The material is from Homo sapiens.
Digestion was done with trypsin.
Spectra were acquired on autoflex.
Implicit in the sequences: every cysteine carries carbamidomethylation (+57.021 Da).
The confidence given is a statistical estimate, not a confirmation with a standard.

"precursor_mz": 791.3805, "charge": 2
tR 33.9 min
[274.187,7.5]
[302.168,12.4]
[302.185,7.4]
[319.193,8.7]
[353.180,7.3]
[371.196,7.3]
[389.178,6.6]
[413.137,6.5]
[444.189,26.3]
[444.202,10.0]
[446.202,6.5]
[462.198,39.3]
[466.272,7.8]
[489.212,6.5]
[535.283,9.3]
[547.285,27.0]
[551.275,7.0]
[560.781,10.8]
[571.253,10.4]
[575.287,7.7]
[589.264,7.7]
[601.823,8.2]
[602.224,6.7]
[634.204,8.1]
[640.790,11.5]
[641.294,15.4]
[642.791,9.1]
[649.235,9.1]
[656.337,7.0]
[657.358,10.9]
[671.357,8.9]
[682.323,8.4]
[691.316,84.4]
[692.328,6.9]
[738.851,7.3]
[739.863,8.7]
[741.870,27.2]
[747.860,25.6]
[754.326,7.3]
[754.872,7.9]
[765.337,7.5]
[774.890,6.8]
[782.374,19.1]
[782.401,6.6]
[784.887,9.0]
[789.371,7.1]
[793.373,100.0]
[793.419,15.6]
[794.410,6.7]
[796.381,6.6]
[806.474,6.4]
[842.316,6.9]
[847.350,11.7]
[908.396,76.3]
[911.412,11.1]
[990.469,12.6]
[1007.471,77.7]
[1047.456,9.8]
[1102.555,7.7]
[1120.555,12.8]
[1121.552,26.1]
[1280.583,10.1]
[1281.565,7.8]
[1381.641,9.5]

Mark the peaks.
535.28 → y4
793.37 → y6 +EE
908.40 → y7 +D
1007.47 → y8 +V
1120.56 → y9 +L
560.78 → y9^2
1280.58 → y10 +C
640.79 → y10^2
1381.64 → y11 +T
691.32 → y11^2
747.86 → y12^2 +I
302.17 → b3 +SIT
462.20 → b4 +C
575.29 → b5 +L
789.37 → b7 +VD
1047.46 → b9 +EE
1102.56 → y9-18
682.32 → y11-18^2
738.85 → y12-18^2
444.19 → b4-18
656.34 → b6-18
547.29 → a5
782.37 → prec-18^2
641.29 → y10^2 iso1

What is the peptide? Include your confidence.
1. SITCLVDEEEMKK - 0.99